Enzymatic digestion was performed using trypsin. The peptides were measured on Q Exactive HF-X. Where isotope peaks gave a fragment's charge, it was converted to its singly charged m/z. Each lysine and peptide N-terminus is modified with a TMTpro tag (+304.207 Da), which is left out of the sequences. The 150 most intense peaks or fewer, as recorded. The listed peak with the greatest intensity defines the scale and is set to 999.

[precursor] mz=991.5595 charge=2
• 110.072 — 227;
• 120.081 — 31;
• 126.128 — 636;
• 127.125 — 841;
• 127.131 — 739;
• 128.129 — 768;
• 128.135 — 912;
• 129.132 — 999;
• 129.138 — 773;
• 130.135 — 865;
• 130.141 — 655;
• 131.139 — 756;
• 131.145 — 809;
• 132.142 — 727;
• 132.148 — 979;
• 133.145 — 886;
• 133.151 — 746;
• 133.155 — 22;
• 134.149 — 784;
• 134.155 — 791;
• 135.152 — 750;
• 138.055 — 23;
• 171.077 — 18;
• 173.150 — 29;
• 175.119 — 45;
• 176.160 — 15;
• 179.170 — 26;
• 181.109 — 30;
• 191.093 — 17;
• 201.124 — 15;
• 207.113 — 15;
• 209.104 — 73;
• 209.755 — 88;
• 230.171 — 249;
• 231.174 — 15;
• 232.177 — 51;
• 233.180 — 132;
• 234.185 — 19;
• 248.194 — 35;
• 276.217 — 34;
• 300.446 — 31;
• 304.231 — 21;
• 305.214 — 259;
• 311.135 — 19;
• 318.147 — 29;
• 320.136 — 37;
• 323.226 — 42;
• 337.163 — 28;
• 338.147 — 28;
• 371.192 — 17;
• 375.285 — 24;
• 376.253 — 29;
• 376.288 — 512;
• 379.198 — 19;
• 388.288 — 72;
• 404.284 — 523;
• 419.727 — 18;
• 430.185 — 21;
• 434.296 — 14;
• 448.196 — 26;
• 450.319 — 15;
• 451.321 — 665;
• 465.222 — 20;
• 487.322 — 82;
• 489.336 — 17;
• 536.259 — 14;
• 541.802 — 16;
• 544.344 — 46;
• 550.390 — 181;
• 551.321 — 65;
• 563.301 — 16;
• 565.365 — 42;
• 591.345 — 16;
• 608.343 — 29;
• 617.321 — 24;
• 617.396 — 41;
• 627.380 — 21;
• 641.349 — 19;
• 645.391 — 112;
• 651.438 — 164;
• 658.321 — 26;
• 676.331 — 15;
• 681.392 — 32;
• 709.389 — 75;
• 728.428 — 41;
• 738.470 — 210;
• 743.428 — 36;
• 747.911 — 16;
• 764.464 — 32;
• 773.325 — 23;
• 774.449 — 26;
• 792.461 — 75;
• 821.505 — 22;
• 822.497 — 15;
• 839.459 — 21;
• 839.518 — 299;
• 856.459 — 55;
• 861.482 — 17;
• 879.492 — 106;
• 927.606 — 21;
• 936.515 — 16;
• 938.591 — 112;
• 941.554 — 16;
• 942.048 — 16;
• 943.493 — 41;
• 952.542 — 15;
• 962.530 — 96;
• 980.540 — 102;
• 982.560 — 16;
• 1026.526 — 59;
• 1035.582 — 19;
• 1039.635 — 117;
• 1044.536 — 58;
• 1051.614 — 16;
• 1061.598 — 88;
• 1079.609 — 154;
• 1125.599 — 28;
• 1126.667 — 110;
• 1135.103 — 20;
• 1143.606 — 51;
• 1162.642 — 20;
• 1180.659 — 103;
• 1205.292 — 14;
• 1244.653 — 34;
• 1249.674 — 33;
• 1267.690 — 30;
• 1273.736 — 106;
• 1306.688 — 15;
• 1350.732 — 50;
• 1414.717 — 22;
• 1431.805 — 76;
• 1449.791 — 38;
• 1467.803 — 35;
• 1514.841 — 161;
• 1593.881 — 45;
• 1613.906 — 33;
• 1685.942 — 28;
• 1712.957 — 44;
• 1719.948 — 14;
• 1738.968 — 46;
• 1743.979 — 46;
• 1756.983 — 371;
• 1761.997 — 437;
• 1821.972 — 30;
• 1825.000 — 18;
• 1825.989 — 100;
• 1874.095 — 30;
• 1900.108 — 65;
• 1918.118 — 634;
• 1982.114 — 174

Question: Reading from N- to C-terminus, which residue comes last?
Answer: Lysine, i.e. K.

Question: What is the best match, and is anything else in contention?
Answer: VM[Oxidation]GTFSTVTSTVK, very high

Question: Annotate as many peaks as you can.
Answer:
Imm-F	120.081
tag reporter	126.128
tag reporter	127.125
tag reporter	127.131
tag reporter	128.129
tag reporter	128.135
tag reporter	129.132
tag reporter	129.138
tag reporter	130.135
tag reporter	130.141
tag reporter	131.139
tag reporter	131.145
tag reporter	132.142
tag reporter	132.148
tag reporter	133.145
tag reporter	133.151
tag reporter	133.155
tag reporter	134.149
tag reporter	134.155
tag reporter	135.152
cleaved tag	305.214
a1	376.288
b1	404.284
y1-17	434.296
y1	451.321
b2-64	487.322
b3-64	544.344
y2	550.390
b2	551.321
b3	608.343
b4-64	645.391
y3	651.438
a4	681.392
b4	709.389
y4	738.470
b5-64	792.461
y5-18	821.505
y5-17	822.497
y5	839.518
b5	856.459
b6-64	879.492
y6	938.591
b6	943.493
b7-64	980.540
precursor-18^2	982.560
b7-18	1026.526
y7	1039.635
b7	1044.536
b8-64	1079.609
b8-18	1125.599
y8	1126.667
b8	1143.606
b9-64	1180.659
b9	1244.653
b10-64	1267.690
y9	1273.736
b11-18	1414.717
y11	1431.805
b12-64	1467.803
y12-64	1514.841
precursor	1982.114